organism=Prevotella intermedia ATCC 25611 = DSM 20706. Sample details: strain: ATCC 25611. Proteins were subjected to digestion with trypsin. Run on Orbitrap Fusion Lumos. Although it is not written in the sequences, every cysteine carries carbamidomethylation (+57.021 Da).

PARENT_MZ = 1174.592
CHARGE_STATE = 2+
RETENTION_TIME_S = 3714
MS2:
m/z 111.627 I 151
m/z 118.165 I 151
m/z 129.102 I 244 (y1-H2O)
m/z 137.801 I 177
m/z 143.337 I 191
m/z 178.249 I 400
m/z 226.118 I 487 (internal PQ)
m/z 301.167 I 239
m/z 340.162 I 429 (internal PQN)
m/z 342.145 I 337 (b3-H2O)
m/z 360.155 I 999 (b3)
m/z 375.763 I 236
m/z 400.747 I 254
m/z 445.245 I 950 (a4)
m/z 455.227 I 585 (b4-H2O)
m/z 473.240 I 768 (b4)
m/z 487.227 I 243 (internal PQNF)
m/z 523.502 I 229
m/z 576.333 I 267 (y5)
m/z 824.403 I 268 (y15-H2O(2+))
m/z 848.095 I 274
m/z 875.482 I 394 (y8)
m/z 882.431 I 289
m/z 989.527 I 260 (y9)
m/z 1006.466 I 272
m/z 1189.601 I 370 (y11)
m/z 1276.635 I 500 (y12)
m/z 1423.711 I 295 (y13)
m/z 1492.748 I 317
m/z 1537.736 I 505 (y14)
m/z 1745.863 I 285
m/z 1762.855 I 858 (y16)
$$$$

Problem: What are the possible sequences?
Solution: [Gln->pyro-Glu]-QFTLLPQNFSAENGELTNTLK
Assignment confidence: 99%